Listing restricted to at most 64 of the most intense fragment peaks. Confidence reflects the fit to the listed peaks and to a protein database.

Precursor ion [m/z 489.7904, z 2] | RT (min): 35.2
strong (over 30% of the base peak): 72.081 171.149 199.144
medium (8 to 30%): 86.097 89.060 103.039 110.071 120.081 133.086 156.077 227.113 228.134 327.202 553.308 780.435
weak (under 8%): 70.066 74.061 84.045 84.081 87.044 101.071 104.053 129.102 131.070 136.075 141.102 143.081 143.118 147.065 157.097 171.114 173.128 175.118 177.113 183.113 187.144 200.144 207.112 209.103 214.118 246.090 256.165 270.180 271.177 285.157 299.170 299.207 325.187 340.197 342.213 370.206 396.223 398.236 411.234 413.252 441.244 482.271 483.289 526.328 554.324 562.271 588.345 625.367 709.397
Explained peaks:
156.077,y1
227.113,y2
340.197,y3
411.234,y4
482.271,y5
553.308,y6
709.397,y8
780.435,y9
199.144,b2
270.180,b3
327.202,b4
209.103,y2-H2O
171.149,a2
299.207,a4
129.102,internal-GV-CO
143.081,internal-AA
143.118,internal-VA-CO
157.097,internal-GV
171.114,internal-VA
214.118,internal-AAA
228.134,internal-VAG
256.165,internal-AAL
299.170,internal-AGVA
72.081,immonium V
86.097,immonium L/I
110.071,immonium H
Potential peptides:
#1 VVAGVAAALAH, probability 0.99
Elemental formula: C44H75N13O12; Monoisotopic mass: 977.5658 Da; Mass error: +0.4 ppm; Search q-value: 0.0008; Precursor neutral mass: 977.566 Da

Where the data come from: Recorded for this sample: material: lung. Enzyme: trypsin. Fragmentation technique: HCD.